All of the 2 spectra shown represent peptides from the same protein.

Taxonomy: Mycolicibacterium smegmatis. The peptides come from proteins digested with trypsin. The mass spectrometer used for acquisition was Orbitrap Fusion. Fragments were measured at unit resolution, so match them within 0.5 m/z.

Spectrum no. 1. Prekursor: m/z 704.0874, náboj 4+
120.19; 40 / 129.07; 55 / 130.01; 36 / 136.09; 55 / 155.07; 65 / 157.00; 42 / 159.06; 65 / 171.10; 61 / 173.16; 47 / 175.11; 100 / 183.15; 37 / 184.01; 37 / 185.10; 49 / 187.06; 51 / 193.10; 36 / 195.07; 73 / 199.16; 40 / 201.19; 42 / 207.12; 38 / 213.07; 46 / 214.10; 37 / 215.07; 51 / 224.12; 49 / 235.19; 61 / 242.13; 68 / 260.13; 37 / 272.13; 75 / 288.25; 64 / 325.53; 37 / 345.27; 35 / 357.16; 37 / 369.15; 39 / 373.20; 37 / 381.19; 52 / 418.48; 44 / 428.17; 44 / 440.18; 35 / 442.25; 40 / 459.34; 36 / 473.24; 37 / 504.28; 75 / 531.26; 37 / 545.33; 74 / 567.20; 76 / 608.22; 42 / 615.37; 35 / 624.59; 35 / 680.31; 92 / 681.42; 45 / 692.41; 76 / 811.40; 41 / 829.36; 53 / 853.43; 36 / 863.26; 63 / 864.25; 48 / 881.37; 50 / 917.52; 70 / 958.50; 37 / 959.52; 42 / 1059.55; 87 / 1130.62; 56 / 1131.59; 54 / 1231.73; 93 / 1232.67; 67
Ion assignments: y1 175.11; y2 288.25; y3 345.27; y5 545.33; y6 692.41; y7 829.36; y8 958.50; y9 1059.55; y10 1130.62; y11 1231.73; y17^2+ 917.52; b2 195.07; b3 381.19; b5 567.20; b6 680.31; b7^2+ 369.15; b9 881.37; imm. F 120.19; imm. W 159.06; b6 13C 681.42; y11 13C 1232.67
Assignment: GHWADIGGSVPGSFDVTATEHFAEGLR
Est. probability: 0.99

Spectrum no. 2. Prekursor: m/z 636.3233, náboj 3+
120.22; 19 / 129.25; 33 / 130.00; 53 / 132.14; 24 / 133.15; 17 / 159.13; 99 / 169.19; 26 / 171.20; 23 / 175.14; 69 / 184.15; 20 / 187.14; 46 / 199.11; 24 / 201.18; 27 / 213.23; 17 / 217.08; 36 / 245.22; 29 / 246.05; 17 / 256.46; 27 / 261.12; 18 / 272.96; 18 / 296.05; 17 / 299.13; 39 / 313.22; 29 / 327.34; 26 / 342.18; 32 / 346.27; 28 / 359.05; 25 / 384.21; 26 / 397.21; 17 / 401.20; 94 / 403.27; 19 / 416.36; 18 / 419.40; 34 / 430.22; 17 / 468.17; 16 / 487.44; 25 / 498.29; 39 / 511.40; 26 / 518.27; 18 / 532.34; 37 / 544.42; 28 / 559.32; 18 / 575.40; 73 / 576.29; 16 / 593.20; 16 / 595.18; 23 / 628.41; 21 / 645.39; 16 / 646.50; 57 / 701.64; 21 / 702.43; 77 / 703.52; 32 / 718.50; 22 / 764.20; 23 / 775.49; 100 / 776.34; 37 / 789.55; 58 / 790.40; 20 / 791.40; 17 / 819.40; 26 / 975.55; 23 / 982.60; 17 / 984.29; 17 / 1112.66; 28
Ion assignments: y1 175.14; y3 401.20; y3^2+ 201.18; y4 532.34; y5 645.39; y6 702.43; y7 789.55; y8 975.55; b2 245.22; b4 430.22; b7 819.40; y3-NH3 384.21; y5-NH3 628.41; b3-NH3 342.18; a2 217.08; imm. F 120.22; imm. W 159.13; y6 13C 703.52; y7 13C 790.40
Assignment: IMNAIFELWSGIMPER
Est. probability: 0.99

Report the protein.
N-methylhydantoinase (MSMEI_3878, I7GB01).

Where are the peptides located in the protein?
GHWADIGGSVPGSFDVTATEHFAEGLR (130-156), IMNAIFELWSGIMPER (350-365).

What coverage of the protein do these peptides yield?
In residues: 43 of 656, or 7%.